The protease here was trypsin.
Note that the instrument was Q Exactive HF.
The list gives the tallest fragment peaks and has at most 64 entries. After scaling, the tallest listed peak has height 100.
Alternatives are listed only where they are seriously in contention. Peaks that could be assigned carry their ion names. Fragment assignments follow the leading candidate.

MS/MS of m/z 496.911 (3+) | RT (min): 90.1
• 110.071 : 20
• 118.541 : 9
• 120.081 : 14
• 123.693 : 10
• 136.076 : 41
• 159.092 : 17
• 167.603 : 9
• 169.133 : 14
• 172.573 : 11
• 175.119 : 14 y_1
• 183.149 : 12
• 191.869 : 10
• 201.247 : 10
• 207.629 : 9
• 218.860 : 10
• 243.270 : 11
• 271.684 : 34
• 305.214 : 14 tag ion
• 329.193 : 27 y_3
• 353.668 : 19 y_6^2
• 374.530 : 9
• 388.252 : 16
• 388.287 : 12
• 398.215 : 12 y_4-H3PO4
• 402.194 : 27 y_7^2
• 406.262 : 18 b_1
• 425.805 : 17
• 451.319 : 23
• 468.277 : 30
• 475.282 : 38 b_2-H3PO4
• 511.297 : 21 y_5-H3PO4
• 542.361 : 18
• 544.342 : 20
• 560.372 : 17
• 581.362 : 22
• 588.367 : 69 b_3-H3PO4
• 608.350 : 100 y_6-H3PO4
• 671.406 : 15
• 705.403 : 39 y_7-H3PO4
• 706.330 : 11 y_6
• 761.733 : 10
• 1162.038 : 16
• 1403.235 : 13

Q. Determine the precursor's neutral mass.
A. In daltons, 1487.711, from (m/z − 1.00728) × 3.

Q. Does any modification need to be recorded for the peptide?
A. Yes, the peptide has a TMTpro tag on the N-terminus, phosphorylation on S2 and phosphorylation on S7.

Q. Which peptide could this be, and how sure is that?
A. [+304.2071]-TS[+79.9663]LPPIS[+79.9663]PGR
Confidence: confident

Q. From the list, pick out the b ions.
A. b1.

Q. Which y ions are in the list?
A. y1, y3, y6 and y7.

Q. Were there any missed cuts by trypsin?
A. No.

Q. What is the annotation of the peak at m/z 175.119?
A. m/z 175.119 is due to y_1, that is, the last residue (R), charge 1+.